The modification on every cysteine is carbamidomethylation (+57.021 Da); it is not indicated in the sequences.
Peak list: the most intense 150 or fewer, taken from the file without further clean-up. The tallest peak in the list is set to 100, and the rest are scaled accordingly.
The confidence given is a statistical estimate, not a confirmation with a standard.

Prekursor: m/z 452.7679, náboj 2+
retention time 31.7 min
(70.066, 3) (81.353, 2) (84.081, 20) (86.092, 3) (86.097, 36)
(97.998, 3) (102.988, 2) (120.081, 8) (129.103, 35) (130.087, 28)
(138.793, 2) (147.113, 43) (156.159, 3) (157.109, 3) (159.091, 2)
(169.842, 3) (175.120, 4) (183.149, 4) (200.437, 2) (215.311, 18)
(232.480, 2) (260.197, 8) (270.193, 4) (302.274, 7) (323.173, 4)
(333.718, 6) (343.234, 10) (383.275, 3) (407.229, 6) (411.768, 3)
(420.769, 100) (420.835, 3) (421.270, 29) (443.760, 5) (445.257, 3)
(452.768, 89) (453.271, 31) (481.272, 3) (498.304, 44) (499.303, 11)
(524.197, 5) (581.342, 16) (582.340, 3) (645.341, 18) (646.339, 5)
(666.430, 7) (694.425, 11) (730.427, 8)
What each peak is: 147.113: y1 +K; 260.197: y2 +I; 407.229: y3 +M[Oxidation]; 270.193: b2 +RI; 383.275: b3 +L; 498.304: b4 +D; 645.341: b5 +M[Oxidation]; 323.173: b5(2+); 129.103: y1-H2O; 130.087: y1-NH3; 343.234: y3-CH4SO; 581.342: b5-CH4SO; 694.425: b6-CH4SO; 420.769: parent-CH4SO(2+); 443.760: parent-H2O(2+); 452.768: parent(2+); 84.081: Imm-K-NH3; 86.097: Imm-L/I; 421.270: parent-CH4SO(2+) isotope; 453.271: parent(2+) isotope; 499.303: b4 isotope; 582.340: b5-CH4SO isotope; 646.339: b5 isotope
Sequences that fit:
* RILDM[Oxidation]IK (0.95)
Formula: C39H73N11O11S
Explained intensity: 84%
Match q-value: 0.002
Observed mass: 903.521 Da
Order not shown by the fragments: R1-I2

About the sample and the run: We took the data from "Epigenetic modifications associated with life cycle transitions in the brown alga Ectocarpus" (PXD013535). The origin of the sample is Ectocarpus siliculosus. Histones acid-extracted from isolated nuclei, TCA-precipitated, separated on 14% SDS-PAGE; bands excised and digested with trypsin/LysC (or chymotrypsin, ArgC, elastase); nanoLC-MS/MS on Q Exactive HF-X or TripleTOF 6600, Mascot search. The sample: strain: Ec32; material: histones from isolated nuclei; extract: acid-extracted histones, SDS-PAGE gel band, protease digest. The proteins were cleaved with trypsin. Precursors were fragmented using HCD; instrument: Q Exactive HF-X.